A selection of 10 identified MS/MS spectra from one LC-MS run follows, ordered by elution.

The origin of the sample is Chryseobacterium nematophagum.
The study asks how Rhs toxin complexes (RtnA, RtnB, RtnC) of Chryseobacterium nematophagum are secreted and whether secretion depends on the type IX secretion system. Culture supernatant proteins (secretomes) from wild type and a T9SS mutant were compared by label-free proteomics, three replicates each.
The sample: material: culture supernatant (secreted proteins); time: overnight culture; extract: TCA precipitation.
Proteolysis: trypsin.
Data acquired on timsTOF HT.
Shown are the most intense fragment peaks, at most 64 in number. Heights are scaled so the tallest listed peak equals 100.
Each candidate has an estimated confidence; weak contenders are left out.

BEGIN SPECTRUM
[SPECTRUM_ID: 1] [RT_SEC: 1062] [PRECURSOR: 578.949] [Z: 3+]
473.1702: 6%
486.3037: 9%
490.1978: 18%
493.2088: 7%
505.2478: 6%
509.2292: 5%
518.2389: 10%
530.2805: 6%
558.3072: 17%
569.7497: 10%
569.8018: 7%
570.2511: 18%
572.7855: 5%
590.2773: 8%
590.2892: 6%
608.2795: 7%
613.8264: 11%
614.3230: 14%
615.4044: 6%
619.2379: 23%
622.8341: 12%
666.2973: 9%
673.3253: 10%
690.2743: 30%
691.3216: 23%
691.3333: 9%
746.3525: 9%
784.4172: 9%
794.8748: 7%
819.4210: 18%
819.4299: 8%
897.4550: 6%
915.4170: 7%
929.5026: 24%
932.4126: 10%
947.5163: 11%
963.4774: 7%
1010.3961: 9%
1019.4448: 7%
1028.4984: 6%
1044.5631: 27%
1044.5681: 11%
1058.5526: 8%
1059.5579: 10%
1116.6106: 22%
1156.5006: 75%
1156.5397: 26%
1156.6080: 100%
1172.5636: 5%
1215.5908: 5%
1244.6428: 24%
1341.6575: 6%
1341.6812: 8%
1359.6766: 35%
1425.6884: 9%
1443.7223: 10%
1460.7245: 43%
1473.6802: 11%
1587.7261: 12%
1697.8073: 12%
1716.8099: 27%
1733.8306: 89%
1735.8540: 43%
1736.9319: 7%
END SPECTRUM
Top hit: (-17.03)-QYTDEAPKKTAEENK
Est. probability: 0.99
Lower-ranked matches: none
Matched intensity: 26%
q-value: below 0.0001
Taxon: Chryseobacterium nematophagum
Observed mass: 1733.825 Da
Order not fixed by the main ion series: Q1-Y2, A11-E12, E13-K15
What each peak is: y13 1460.7245, y12 1359.6766, y11 1244.6428, y8-18 929.5026, y6 691.3216, y7 819.4210, y10^2 558.3072, y11-18^2 M+1 614.3230, y11^2 622.8341, y9 1044.5681, y8 947.5163, y11-18^2 613.8264, b12^2 673.3253, y5 590.2773, y12-18 1341.6575, b4-18 473.1702

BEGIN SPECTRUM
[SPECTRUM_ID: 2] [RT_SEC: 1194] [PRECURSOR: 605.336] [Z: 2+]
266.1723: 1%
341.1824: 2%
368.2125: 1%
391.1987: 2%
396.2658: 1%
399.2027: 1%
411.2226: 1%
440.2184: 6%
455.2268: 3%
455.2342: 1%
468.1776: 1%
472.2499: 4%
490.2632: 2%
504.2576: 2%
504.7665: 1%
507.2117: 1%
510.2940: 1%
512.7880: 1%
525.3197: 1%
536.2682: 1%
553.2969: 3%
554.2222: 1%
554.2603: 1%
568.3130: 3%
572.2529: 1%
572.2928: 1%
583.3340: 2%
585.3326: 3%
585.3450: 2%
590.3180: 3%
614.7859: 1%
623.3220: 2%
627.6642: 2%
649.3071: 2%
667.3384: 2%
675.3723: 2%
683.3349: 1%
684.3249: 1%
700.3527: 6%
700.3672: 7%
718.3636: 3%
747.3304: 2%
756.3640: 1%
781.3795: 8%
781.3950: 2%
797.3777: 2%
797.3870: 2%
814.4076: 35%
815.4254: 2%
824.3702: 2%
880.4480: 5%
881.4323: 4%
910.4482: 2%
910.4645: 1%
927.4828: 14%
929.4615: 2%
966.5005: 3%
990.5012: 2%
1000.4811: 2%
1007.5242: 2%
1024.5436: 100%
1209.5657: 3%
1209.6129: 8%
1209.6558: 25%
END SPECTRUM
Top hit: GKPINDLNNPK
Est. probability: 0.99
Lower-ranked matches: none
Matched intensity: 68%
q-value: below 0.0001
Taxon: Chryseobacterium nematophagum
Observed mass: 1208.657 Da
Order not fixed by the main ion series: G1-K2, P10-K11
What each peak is: y9 1024.5436, y7 814.4076, precursor 1209.6558, y8 927.4828, y6 700.3672, y4 472.2499, internal PINDL 553.2969, y5 585.3326, y4-17 455.2268, y5-17 568.3130, b9 966.5005, internal PINDLN 667.3384, y9-17^2 504.2576, y3-17 341.1824, y7-17 797.3777, y9-17 1007.5242, b5 510.2940, y8-17 910.4645, y6-17 683.3349, y8-18^2 455.2342, b4 396.2658

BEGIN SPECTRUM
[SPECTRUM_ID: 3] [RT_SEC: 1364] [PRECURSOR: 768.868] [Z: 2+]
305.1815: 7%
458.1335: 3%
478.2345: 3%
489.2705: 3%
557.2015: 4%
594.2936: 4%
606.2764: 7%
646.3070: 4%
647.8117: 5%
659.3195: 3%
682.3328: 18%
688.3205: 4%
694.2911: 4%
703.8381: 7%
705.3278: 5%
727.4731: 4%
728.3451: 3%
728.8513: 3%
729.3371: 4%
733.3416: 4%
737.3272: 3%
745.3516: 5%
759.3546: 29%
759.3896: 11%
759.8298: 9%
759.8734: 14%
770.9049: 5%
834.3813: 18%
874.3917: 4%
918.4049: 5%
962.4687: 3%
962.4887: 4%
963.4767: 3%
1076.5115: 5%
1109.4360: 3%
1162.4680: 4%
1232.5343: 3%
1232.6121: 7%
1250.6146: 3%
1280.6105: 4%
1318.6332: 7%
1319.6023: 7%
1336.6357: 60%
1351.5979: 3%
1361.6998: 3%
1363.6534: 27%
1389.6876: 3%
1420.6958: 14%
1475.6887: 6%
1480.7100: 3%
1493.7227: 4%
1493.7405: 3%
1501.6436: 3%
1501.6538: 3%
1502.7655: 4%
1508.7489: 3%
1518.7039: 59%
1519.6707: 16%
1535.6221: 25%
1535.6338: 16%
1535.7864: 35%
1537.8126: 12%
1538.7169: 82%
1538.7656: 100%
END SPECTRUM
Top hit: EAPYNKLDEGDGTK
Est. probability: 0.90
Lower-ranked matches: none
Matched intensity: 16%
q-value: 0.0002
Taxon: Chryseobacterium nematophagum
Observed mass: 1535.721 Da
Order not fixed by the main ion series: E1-A2, P3-Y4, L7-D8, E9-D11, G12-K14
What each peak is: y12 1336.6357, y8 834.3813, y12-17 1319.6023, y6 606.2764, y12-18 1318.6332, y3 305.1815, y10 1076.5115, y9 962.4887, b11 1232.5343, y13-18 1389.6876

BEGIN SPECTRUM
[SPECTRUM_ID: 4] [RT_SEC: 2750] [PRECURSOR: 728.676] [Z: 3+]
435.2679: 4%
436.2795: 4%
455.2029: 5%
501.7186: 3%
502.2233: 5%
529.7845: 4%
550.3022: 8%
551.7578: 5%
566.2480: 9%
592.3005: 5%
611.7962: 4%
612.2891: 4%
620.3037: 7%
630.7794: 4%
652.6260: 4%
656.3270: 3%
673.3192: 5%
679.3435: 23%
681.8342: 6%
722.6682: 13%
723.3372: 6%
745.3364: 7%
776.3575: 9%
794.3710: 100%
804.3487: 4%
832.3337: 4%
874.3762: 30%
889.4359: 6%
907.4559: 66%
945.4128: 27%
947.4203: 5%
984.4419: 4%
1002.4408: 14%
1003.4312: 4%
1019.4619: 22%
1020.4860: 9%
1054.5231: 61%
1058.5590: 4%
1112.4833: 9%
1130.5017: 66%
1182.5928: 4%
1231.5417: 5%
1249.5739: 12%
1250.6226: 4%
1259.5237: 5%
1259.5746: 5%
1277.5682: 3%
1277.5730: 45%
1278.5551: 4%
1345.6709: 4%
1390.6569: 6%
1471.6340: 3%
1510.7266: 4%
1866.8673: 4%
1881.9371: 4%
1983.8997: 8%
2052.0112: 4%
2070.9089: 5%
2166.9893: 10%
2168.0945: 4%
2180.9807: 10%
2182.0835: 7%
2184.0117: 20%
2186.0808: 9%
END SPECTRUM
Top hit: LSEKGDDEAGQFIDEDFLR
Est. probability: 0.99
Lower-ranked matches: none
Matched intensity: 69%
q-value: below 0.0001
Taxon: Chryseobacterium nematophagum
Observed mass: 2183.006 Da
Order not fixed by the main ion series: E3-D7, F17-R19
What each peak is: y6 794.3710, y7 907.4559, b11 1130.5017, y8 1054.5231, b8 874.3762, b9 945.4128, y5 679.3435, precursor 2184.0117, b10 1002.4408, precursor-18^3 722.6682, a12 1249.5739, b11-18 1112.4833, y6-18 776.3575, y17 1983.8997, y4 550.3022, y10^2 620.3037, b7 745.3364, y7-18 889.4359, b13 1390.6569, b12-18 1259.5746, y18 2070.9089, y10-17^2 611.7962, b12-17^2 630.7794, y3 435.2679, y9 1182.5928, b6-18 612.2891, b10-18 984.4419, b12 1277.5682, b10^2 501.7186

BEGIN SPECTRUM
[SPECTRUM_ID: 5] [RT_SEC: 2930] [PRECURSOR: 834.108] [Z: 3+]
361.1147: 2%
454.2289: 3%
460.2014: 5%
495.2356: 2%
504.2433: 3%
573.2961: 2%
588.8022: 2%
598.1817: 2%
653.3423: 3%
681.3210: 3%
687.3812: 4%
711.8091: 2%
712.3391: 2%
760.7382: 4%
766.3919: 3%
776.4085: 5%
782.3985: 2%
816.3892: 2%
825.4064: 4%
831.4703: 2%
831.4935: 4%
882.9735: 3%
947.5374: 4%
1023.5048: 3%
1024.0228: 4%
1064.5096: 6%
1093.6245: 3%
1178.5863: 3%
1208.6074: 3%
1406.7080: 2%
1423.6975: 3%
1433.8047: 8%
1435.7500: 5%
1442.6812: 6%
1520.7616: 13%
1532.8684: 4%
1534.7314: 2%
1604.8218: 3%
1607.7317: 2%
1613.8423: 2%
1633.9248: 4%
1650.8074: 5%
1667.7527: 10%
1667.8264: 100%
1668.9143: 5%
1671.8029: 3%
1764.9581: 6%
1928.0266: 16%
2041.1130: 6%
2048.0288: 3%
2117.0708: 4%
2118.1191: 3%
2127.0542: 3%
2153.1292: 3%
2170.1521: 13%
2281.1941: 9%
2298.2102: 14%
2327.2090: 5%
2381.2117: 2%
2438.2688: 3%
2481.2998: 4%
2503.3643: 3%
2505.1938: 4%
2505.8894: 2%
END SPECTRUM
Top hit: TTQEIYMTVPDKYVTLSNGVLK
Est. probability: 0.90
Lower-ranked matches: none
Matched intensity: 28%
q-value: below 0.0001
Observed mass: 2499.302 Da
Order not fixed by the main ion series: P10-K12, Y13-V14, T15-K22
What each peak is: y17 1928.0266, y20 2298.2102, y19 2170.1521, y20-17 2281.1941, y13 1433.8047, y18 2041.1130, y16 1764.9581, b4 460.2014, y8 831.4935, y15 1633.9248, y14 1532.8684, y19-17 2153.1292, y10 1093.6245, y16^2 882.9735, internal PDKY 504.2433, b5 573.2961

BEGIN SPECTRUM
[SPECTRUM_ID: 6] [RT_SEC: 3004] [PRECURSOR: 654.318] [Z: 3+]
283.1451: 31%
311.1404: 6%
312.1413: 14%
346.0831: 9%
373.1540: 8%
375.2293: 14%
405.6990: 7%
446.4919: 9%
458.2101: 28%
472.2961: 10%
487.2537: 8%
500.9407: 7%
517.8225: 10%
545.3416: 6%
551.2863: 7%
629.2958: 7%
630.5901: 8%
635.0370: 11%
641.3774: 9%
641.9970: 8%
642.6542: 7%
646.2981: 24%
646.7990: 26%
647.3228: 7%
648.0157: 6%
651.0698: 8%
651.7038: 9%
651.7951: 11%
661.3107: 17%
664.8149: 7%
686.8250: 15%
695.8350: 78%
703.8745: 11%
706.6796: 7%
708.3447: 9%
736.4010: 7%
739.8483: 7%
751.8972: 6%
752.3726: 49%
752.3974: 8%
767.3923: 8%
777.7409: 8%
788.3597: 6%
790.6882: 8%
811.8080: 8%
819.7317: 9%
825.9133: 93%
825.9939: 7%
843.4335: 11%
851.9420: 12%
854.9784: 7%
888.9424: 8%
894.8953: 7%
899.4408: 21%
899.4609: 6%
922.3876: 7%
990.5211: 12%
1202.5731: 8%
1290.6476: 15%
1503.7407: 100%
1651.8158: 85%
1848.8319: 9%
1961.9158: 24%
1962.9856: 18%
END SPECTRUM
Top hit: YFFIVPDRFDPDNTSK
Est. probability: 0.90
Lower-ranked matches: none
Matched intensity: 47%
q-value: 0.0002
Observed mass: 1959.932 Da
Order not fixed by the main ion series: P6-D10, P11-K16
What each peak is: y13 1503.7407, y14^2 825.9133, y12^2 695.8350, y13^2 752.3726, a2 283.1451, b3 458.2101, y11^2 M+1 646.7990, y11^2 646.2981, y15^2 899.4408, y6 661.3107, y12-18^2 686.8250, b2 311.1404

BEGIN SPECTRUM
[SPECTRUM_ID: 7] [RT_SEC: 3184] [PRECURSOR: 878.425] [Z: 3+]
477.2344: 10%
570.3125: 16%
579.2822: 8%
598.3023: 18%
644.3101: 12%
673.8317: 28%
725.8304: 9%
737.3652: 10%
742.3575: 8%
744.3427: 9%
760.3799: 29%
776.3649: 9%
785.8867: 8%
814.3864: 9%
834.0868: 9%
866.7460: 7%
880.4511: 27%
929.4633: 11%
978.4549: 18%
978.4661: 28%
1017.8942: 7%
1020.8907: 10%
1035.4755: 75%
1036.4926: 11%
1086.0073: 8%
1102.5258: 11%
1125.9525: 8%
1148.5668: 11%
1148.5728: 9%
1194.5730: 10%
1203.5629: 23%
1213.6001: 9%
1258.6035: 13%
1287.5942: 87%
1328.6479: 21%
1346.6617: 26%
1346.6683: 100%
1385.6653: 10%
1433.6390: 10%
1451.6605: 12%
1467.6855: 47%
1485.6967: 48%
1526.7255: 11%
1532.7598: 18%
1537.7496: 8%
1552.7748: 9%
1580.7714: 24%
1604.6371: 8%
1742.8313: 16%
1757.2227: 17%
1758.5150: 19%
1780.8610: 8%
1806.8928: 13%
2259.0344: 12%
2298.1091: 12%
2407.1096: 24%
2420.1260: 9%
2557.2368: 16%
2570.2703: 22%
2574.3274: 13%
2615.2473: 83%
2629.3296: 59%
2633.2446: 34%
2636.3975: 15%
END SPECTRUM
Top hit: NLFTNHPYNWPTIGSMEDLNAAK
Est. probability: 0.90
Lower-ranked matches: none
Matched intensity: 41%
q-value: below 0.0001
Observed mass: 2632.253 Da
Order not fixed by the main ion series: N1-L2, T4-N9, P11-T12, E17-K23
What each peak is: b10 1287.5942, y10 1035.4755, b12 1485.6967, b12-18 1467.6855, precursor 2633.2446, y7 760.3799, y13^2 673.8317, y13 1346.6617, b13-18 1580.7714, y21^2 1203.5629, y13-18 1328.6479, y9 978.4549, y14 1532.7598, b15 1742.8313, y20 2259.0344, b10^2 644.3101, y11 1148.5668, y21-18^2 1194.5730

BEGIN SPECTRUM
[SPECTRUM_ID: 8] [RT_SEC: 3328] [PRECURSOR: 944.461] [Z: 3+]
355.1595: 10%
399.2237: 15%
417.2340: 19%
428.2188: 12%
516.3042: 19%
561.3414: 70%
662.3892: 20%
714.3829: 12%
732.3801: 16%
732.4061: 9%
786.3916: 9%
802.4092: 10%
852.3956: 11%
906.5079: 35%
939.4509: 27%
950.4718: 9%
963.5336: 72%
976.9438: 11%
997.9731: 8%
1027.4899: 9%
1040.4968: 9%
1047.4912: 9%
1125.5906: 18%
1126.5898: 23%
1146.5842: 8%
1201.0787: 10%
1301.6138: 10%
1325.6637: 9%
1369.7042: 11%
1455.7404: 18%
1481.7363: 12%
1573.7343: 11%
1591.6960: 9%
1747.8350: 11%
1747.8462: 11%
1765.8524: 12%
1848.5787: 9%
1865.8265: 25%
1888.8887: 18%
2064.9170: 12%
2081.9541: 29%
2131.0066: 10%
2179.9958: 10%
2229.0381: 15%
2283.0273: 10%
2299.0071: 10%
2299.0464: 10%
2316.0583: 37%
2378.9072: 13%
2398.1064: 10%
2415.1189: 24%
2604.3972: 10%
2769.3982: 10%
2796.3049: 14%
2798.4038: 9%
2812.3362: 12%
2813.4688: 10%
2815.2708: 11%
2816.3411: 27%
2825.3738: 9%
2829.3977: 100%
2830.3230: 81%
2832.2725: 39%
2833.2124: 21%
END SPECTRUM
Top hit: TTTIVSFSNDPDANQNYGPFTPGFIK
Est. probability: 0.90
Lower-ranked matches: none
Matched intensity: 40%
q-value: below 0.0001
Taxon: Chryseobacterium nematophagum
Observed mass: 2830.361 Da
Order not fixed by the main ion series: T1-I4, N9-D10, P11-Q15, P19-F20, P22-K26
What each peak is: y9 963.5336, y5 561.3414, y21 2316.0583, y8 906.5079, y19 2081.9541, y22 2415.1189, y10 1126.5898, y6 662.3892, b5 516.3042, b4 417.2340, b7-18 732.3801, b4-18 399.2237, y20 2229.0381, y19-17 2064.9170, y16 1765.8524, b15-18 1573.7343, y16-18 1747.8462, y21-17 2299.0464, y22-17 2398.1064, b15 1591.6960, y18^2 997.9731

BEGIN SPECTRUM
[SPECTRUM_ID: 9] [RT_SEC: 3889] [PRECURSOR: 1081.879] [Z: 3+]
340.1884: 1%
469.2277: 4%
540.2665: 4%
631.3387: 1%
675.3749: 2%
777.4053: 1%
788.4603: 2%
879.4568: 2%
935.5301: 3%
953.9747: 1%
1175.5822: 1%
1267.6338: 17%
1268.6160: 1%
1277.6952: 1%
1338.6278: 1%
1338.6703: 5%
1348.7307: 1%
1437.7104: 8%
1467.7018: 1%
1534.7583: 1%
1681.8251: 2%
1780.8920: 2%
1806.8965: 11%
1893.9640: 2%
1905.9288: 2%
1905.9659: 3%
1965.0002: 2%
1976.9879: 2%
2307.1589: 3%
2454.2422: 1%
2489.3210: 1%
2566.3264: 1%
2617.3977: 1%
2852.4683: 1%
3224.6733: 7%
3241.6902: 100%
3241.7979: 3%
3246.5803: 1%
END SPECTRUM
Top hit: LLPLSDNQMYYVPLEEAPYQTFANELGK
Est. probability: 0.90
Lower-ranked matches: none
Matched intensity: 32%
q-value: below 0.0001
Taxon: Chryseobacterium nematophagum
Observed mass: 3242.615 Da
Order not fixed by the main ion series: L1-Y10, L14-E15, P18-Q20, T21-F22, A23-K28
What each peak is: y11 1267.6338, y16 1806.8965, b12 1437.7104, y12 1338.6703, internal PLEEA 540.2665, internal PLEE 469.2277, y17 1905.9659, y8 879.4568, b17 1976.9879, b16 1905.9288, b11 1338.6278, internal PLE 340.1884, b10 1175.5822, y13 1467.7018, y6 631.3387, b13 1534.7583

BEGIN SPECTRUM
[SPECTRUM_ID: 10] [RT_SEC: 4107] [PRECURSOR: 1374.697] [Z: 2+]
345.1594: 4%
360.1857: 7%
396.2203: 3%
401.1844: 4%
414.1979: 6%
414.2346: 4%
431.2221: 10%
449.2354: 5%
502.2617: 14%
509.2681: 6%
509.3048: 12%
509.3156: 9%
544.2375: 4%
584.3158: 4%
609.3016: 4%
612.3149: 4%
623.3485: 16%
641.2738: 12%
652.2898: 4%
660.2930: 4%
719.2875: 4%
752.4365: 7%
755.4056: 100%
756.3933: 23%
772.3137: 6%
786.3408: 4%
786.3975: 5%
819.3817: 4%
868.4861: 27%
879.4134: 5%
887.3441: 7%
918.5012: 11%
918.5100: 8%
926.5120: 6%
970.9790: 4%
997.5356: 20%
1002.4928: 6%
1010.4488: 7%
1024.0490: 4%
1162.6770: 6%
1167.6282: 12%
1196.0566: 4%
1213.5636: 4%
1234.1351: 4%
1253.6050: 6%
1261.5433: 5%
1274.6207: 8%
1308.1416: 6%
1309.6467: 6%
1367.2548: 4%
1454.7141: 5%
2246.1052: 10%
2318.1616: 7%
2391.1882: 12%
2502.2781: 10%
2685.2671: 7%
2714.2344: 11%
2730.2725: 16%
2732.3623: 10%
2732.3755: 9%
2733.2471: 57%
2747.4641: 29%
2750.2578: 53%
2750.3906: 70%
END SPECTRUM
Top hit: VSYVSTGGGAMLESLEGLELPGVAAINN
Est. probability: 0.90
Lower-ranked matches: none
Matched intensity: 32%
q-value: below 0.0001
Taxon: Chryseobacterium nematophagum
Observed mass: 2747.379 Da
Order not fixed by the main ion series: V1-V4, S5-A10, L12-E16, G17-L18, P21-V23
What each peak is: y8 755.4056, y9 868.4861, y10 997.5356, y5 502.2617, internal PGVAAI 509.3048, y12 1167.6282, y4 431.2221, b26 2502.2781, y3 360.1857, b24 2318.1616, b11 1010.4488, y4-17 414.1979, b4 449.2354, b10 879.4134, internal PGVAA 396.2203